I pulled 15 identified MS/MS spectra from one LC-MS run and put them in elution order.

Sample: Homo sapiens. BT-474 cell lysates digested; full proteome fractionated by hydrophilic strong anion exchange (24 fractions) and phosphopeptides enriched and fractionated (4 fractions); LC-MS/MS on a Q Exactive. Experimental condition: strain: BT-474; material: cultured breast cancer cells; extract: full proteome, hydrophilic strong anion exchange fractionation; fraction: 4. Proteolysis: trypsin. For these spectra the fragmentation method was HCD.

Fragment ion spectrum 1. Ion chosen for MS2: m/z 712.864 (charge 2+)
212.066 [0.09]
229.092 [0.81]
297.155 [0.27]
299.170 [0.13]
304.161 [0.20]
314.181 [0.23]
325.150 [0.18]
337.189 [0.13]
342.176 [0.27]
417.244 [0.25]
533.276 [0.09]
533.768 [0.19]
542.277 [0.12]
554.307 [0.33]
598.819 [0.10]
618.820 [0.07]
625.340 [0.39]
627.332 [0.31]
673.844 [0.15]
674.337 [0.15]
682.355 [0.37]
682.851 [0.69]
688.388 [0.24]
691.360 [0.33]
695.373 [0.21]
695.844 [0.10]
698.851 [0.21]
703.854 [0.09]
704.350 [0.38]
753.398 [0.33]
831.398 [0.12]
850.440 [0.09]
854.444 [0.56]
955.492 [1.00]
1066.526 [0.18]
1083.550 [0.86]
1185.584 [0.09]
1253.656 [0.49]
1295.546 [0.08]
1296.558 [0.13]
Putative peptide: (+43.01)-QGLQTTQAHLER
Assignment confidence: 99%
Modifications: carbamylation on the N-terminus
Formula: C58H97N21O21
Organism: Homo sapiens
Annotated peaks:
212.07: b2-NH3
229.09: b2
299.17: internal-GLQ
304.16: y2
314.18: a3
325.15: b3-NH3
342.18: b3
417.24: y3
533.28: y9-H2O²⁺
533.77: y9-NH3²⁺
542.28: y9²⁺
554.31: y4
598.82: y10²⁺
618.82: y11-NH3²⁺
625.34: y5
627.33: y11²⁺
703.85: precursor-H2O²⁺
704.35: precursor-NH3²⁺
753.40: y6
854.44: y7
955.49: y8
1066.53: y9-NH3
1083.55: y9
1253.66: y11

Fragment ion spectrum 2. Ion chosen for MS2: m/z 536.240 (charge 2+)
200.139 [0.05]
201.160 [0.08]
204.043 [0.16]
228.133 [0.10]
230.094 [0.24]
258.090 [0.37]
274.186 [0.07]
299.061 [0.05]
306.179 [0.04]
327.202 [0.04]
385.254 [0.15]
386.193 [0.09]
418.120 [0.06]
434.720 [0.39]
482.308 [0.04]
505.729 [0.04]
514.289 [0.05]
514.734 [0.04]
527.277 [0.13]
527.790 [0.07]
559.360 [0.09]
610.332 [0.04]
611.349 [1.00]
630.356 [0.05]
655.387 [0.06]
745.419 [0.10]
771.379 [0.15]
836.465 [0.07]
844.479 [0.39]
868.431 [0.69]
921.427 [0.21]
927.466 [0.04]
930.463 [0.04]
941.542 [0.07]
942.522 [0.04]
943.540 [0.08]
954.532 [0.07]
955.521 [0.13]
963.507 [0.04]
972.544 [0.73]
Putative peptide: (+43.01)-C(+57.02)PC(+57.02)PEPLR
Assignment confidence: 99%
Modifications: carbamylation on the N-terminus, carbamidomethylation on C1 and carbamidomethylation on C3
Formula: C43H70N14O14S2
Organism: Homo sapiens
Annotated peaks:
204.04: b1
230.09: internal-PC(+57.02)-CO
258.09: internal-PC(+57.02)
306.18: y5²⁺
385.25: y3
386.19: y6²⁺
434.72: y7²⁺
611.35: y5
771.38: y6
868.43: y7

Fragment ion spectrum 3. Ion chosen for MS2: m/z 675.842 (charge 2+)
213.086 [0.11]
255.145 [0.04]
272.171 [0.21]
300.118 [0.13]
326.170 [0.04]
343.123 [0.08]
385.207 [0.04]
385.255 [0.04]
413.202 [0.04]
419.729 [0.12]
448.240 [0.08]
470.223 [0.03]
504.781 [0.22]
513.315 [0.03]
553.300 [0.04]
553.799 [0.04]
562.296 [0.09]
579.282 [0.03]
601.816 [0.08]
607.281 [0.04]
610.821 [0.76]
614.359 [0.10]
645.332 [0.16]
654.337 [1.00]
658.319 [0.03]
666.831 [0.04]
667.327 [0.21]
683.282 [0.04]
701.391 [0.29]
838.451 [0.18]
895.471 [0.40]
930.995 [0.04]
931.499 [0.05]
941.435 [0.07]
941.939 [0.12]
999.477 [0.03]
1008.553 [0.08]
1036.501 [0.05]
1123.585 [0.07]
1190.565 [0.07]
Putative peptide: (+43.01)-SPDLGHSTQIPR
Assignment confidence: 99%
Modifications: carbamylation on the N-terminus
Formula: C56H91N19O20
Organism: Homo sapiens
Annotated peaks:
213.09: internal-PD
255.15: y2-NH3
272.17: y2
326.17: internal-PDL
343.12: b3
385.26: y3
419.73: y7²⁺
448.24: y8²⁺
504.78: y9²⁺
513.32: y4
562.30: y10²⁺
601.82: y11-H2O²⁺
607.28: internal-PDLGHS
610.82: y11²⁺
614.36: y5
666.83: precursor-H2O²⁺
667.33: precursor-NH3²⁺
701.39: y6
838.45: y7
895.47: y8
1008.55: y9
1123.59: y10

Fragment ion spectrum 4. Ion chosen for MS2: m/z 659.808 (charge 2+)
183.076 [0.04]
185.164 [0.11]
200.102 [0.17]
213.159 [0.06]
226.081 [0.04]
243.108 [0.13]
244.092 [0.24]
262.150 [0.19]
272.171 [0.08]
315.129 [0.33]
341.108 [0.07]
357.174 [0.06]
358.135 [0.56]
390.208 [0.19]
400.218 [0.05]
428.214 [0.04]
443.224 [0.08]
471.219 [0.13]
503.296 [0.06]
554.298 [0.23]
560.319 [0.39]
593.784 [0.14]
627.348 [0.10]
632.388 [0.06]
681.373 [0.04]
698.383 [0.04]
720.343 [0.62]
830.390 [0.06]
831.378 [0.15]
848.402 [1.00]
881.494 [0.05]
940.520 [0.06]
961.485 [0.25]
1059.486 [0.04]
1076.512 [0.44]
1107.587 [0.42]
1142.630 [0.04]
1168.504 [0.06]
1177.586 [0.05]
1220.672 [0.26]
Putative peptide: (+43.01)-AQDIQC(+57.02)GLQSR
Assignment confidence: 99%
Modifications: carbamylation on the N-terminus and carbamidomethylation on C6
Formula: C51H87N19O20S
Organism: Homo sapiens
Annotated peaks:
226.08: b2-NH3
243.11: b2
244.09: internal-QD
262.15: y2
341.11: b3-NH3
357.17: internal-QDI
358.14: b3
390.21: y3
443.22: a4
471.22: b4
503.30: y4
560.32: y5
593.78: y10-H2O²⁺
720.34: y6
830.39: y7-H2O
831.38: y7-NH3
848.40: y7
961.49: y8
1059.49: y9-NH3
1076.51: y9

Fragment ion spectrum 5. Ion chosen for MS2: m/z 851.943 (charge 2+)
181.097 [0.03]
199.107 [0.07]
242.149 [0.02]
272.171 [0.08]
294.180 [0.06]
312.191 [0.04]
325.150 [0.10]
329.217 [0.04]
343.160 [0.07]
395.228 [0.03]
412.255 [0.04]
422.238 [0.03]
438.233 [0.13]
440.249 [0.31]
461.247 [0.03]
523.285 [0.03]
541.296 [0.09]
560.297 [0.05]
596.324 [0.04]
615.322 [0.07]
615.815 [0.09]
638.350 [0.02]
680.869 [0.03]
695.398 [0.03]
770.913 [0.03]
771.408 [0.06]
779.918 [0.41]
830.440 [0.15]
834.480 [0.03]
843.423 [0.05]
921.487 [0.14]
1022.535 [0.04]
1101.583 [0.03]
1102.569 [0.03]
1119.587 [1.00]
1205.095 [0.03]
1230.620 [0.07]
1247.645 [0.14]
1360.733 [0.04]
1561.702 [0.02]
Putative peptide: (+43.01)-TPTLQPTPEVHNGLR
Assignment confidence: 99%
Modifications: carbamylation on the N-terminus
Formula: C73H119N23O24
Annotated peaks:
181.10: internal-PT-H2O
199.11: internal-PT
242.15: internal-LQ
294.18: internal-PTL-H2O
312.19: internal-PTL
325.15: b3-H2O
343.16: b3
438.23: b4-H2O
440.25: internal-PTLQ
461.25: y8²⁺
560.30: y10²⁺
596.32: y5
615.32: y11-H2O²⁺
615.82: y11-NH3²⁺
638.35: internal-PTLQPT
680.87: y12²⁺
695.40: y6
770.91: y14-H2O²⁺
771.41: y14-NH3²⁺
779.92: y14²⁺
921.49: y8
1022.54: y9
1101.58: y10-H2O
1102.57: y10-NH3
1119.59: y10
1230.62: y11-NH3
1247.65: y11
1360.73: y12

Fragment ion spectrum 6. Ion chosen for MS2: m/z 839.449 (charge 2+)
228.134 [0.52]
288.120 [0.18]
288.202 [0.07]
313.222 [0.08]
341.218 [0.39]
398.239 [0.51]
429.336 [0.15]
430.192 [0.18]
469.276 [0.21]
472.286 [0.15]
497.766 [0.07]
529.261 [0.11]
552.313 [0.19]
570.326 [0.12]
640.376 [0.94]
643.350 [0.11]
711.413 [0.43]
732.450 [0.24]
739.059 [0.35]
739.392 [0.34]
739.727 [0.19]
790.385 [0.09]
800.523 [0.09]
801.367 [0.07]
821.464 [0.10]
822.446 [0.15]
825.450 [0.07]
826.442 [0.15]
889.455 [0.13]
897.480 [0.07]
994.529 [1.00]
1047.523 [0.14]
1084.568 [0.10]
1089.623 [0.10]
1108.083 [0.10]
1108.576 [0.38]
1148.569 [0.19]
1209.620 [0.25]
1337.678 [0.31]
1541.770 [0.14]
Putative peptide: (+43.01)-ALIGATNPADAPPGTIR
Assignment confidence: 99%
Modifications: carbamylation on the N-terminus
Formula: C72H120N22O24
Organism: Homo sapiens
Annotated peaks:
228.13: b2
288.20: y2
313.22: a3
341.22: b3
398.24: b4
469.28: b5
497.77: y10²⁺
552.31: b6-H2O
570.33: b6
640.38: y6
711.41: y7
826.44: y8
897.48: y9
994.53: y10
1108.58: y11
1209.62: y12
1337.68: y14

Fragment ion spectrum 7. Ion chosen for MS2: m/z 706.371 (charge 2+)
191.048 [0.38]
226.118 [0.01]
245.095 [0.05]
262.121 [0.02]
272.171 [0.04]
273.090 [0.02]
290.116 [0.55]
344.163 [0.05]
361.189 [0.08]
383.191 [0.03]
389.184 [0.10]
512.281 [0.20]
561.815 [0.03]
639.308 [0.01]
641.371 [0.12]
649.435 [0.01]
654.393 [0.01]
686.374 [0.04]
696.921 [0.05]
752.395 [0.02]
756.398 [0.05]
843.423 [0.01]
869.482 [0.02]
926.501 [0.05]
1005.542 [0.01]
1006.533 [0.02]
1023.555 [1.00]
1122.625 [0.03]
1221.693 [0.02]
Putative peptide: (+43.01)-M(+15.99)VVPGLDGAQIPR
Assignment confidence: 99%
Modifications: carbamylation on the N-terminus and oxidation on M1
Formula: C60H102N18O19S
Organism: Homo sapiens
Annotated peaks:
191.05: b1
226.12: b2-CH4SO
262.12: a2
272.17: y2
290.12: b2
361.19: a3
383.19: internal-PGLD
389.18: b3
512.28: y10²⁺
561.82: y11²⁺
641.37: y6
756.40: y7
869.48: y8
926.50: y9
1005.54: y10-H2O
1006.53: y10-NH3
1023.56: y10
1122.63: y11
1221.69: y12

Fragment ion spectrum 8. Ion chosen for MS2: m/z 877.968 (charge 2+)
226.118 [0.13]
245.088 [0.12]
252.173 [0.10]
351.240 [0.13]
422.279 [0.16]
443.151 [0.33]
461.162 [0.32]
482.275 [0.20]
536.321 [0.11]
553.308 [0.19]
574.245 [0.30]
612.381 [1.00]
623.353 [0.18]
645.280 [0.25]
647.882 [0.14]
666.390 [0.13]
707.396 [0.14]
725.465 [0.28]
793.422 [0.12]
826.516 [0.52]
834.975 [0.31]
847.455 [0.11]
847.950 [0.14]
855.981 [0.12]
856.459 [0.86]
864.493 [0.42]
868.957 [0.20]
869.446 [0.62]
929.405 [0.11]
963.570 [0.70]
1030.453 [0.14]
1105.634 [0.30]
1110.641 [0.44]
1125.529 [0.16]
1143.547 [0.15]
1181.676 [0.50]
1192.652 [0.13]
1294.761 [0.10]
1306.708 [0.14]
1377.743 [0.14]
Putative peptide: (+43.01)-GGSSEIAFHTIPVIQR
Assignment confidence: 90%
Modifications: carbamylation on the N-terminus
Formula: C77H123N23O24
Organism: Homo sapiens
Annotated peaks:
245.09: b3
443.15: b5-H2O
461.16: b5
574.25: b6
612.38: y5
645.28: b7
647.88: y11²⁺
725.47: y6
826.52: y7
868.96: precursor-H2O²⁺
869.45: precursor-NH3²⁺
929.41: b9
963.57: y8
1030.45: b10
1110.64: y9
1125.53: b11-H2O
1143.55: b11
1181.68: y10
1294.76: y11

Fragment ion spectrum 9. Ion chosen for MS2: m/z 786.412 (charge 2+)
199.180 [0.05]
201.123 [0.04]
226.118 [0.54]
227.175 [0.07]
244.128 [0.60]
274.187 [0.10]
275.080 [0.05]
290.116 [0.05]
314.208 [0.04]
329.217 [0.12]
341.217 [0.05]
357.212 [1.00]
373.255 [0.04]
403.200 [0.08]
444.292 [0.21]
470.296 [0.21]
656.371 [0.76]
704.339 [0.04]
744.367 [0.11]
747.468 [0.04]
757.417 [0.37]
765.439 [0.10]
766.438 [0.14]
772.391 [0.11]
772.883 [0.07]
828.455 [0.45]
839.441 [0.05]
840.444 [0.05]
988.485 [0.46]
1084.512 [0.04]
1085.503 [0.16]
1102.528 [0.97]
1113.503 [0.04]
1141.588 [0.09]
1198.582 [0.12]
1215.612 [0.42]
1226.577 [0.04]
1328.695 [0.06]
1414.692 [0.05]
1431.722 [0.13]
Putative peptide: (+43.01)-SILLNC(+57.02)ATPDAVVR
Assignment confidence: 99%
Modifications: carbamylation on the N-terminus and carbamidomethylation on C6
Formula: C66H114N20O22S
Organism: Homo sapiens
Annotated peaks:
199.18: internal-IL-CO
226.12: b2-H2O
227.18: internal-IL
244.13: b2
274.19: y2
275.08: internal-NC(+57.02)
329.22: a3
341.22: internal-LLN
357.21: b3
373.26: y3
444.29: y4
470.30: b4
656.37: y6
744.37: b6
757.42: y7
828.46: y8
988.49: y9
1084.51: y10-H2O
1085.50: y10-NH3
1102.53: y10
1198.58: y11-NH3
1215.61: y11
1328.70: y12

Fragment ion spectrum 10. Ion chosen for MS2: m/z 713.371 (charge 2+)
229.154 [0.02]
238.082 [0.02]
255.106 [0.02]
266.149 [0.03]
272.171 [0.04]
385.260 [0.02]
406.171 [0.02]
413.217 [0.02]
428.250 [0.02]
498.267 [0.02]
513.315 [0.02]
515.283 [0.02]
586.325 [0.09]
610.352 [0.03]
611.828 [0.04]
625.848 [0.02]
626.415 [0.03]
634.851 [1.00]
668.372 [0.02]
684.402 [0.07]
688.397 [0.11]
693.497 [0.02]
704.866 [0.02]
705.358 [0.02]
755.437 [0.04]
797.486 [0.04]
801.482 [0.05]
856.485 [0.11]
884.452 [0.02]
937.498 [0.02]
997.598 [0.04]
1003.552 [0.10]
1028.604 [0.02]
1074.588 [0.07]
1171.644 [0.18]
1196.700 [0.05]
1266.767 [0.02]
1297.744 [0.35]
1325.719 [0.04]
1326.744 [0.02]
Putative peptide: (+43.01)-NPPAFTELQLPR
Assignment confidence: 90%
Modifications: carbamylation on the N-terminus
Formula: C64H100N18O19
Organism: Homo sapiens
Annotated peaks:
238.08: b2-NH3
255.11: b2
266.15: internal-PPA
272.17: y2
406.17: b4-NH3
413.22: internal-PPAF
513.32: y4
586.33: y10²⁺
625.85: y11-H2O²⁺
634.85: y11²⁺
704.87: precursor-NH3²⁺
755.44: y6
856.49: y7
1003.55: y8
1074.59: y9
1171.64: y10

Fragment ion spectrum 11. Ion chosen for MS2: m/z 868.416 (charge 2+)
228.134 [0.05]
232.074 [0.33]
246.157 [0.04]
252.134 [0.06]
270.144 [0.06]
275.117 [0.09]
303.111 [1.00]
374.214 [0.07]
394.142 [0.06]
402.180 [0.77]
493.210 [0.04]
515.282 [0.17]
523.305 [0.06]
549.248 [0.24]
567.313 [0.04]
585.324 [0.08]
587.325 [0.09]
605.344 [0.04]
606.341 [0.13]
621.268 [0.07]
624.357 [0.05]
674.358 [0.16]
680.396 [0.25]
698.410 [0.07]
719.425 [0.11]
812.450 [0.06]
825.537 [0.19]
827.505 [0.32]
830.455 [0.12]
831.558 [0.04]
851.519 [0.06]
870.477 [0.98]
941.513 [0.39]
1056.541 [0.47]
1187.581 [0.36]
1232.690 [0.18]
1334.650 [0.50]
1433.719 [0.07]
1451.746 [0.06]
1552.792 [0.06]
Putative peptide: (+43.01)-MGAVFMDAPVSGGVGAAR
Assignment confidence: 99%
Modifications: carbamylation on the N-terminus
Formula: C73H118N22O23S2
Organism: Homo sapiens
Annotated peaks:
228.13: internal-GAV
232.07: b2
246.16: y2
275.12: a3
303.11: b3
374.21: y4
394.14: internal-FMD
402.18: b4
493.21: internal-VFMD
549.25: b5
587.33: y7
674.36: y8
870.48: y10
941.51: y11
1056.54: y12
1187.58: y13
1334.65: y14
1433.72: y15

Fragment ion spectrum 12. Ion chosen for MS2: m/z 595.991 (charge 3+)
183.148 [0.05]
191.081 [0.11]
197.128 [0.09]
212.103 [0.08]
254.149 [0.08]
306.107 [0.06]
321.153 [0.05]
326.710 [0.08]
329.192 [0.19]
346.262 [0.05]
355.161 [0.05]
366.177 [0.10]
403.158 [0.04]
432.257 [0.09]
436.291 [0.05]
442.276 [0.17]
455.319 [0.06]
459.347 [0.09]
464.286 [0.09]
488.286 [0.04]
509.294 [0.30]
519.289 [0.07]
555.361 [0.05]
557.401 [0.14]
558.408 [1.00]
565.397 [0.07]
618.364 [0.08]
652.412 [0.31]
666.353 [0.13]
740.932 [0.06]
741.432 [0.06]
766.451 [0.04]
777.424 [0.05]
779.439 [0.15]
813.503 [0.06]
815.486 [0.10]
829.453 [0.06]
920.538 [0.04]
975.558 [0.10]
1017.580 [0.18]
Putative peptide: (+43.01)-FDPVGPLPGPNPILPGR
Assignment confidence: 99%
Modifications: carbamylation on the N-terminus
Formula: C83H128N22O22
Organism: Homo sapiens
Annotated peaks:
191.08: b1
254.15: internal-PVG
306.11: b2
326.71: y6²⁺
329.19: y3
366.18: internal-PGPN
403.16: b3
432.26: y8²⁺
442.28: y4
464.29: internal-PVGPL
509.29: y10²⁺
555.36: y5
652.41: y6
740.93: y15²⁺
741.43: y15²⁺ M+1
766.45: y7
1017.58: y10

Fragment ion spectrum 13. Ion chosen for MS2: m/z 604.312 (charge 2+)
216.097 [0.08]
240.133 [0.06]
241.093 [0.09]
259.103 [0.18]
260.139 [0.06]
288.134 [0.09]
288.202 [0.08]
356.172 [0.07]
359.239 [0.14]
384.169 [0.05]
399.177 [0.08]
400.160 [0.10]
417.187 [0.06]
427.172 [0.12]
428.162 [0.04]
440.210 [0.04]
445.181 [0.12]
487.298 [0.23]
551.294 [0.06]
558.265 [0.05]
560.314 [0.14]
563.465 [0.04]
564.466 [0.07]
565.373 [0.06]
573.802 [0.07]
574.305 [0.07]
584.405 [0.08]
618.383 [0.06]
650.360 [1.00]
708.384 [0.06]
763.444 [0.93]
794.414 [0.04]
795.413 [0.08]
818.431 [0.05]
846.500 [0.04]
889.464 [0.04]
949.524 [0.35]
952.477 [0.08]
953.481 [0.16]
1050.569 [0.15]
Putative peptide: (+43.01)-NTWLYQALR
Assignment confidence: 99%
Modifications: carbamylation on the N-terminus
Formula: C55H82N16O15
Organism: Homo sapiens
Annotated peaks:
241.09: b2-H2O
259.10: b2
260.14: internal-TW-CO
288.13: internal-TW
288.20: y2
359.24: y3
417.19: a3
427.17: b3-H2O
445.18: b3
487.30: y4
558.27: b4
650.36: y5
763.44: y6
949.52: y7
1050.57: y8

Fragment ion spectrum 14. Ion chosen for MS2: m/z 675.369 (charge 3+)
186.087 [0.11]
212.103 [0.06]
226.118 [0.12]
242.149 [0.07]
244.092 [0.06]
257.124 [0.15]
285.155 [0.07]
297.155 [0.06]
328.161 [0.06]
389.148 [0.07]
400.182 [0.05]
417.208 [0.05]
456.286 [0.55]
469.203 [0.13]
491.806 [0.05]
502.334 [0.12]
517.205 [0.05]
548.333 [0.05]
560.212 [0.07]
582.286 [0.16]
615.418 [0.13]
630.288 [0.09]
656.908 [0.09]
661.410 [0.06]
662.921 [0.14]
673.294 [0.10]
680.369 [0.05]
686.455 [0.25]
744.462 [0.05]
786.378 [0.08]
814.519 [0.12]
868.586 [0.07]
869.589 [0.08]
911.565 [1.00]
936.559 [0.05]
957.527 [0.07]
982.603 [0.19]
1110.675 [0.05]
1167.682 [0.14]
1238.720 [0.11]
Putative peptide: (+43.01)-IQDC(+57.02)LLAGQAPQALTLLR
Assignment confidence: 99%
Modifications: carbamylation on the N-terminus and carbamidomethylation on C4
Formula: C87H150N26O27S
Organism: Homo sapiens
Annotated peaks:
186.09: internal-GQ
226.12: internal-PQ
242.15: internal-LAG
244.09: internal-QD
257.12: internal-AGQ
285.16: b2
297.16: internal-QAP
328.16: internal-AGQA
389.15: internal-DC(+57.02)L
400.18: b3
456.29: y8²⁺
491.81: y9²⁺
502.33: y4
517.21: internal-QDC(+57.02)L
560.21: b4
615.42: y5
673.29: b5
686.46: y6
786.38: b6
814.52: y7
911.57: y8
982.60: y9
1167.68: y11
1238.72: y12

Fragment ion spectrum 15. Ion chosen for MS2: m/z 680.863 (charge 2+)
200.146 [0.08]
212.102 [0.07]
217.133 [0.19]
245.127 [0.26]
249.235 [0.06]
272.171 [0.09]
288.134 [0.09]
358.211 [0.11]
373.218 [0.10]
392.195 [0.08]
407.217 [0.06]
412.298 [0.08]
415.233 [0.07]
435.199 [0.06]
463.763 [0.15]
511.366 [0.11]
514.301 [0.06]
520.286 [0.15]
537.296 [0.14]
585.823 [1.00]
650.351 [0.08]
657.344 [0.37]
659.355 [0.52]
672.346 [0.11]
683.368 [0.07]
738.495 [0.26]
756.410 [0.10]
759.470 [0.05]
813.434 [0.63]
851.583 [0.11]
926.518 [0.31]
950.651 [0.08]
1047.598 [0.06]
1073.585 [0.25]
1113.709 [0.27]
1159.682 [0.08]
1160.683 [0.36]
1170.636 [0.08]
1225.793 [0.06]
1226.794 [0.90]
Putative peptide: (+43.01)-FPFLGVHFTPR
Assignment confidence: 99%
Modifications: carbamylation on the N-terminus
Formula: C67H93N17O14
Organism: Homo sapiens
Annotated peaks:
217.13: internal-PF-CO
245.13: internal-PF
272.17: y2
288.13: b2
358.21: internal-PFL
373.22: y3
407.22: y7²⁺
415.23: internal-PFLG
435.20: b3
463.76: y8²⁺
514.30: internal-PFLGV
520.29: y4
537.30: y9²⁺
585.82: y10²⁺
657.34: y5
672.35: precursor-NH3²⁺
756.41: y6
813.43: y7
926.52: y8
1073.59: y9
1170.64: y10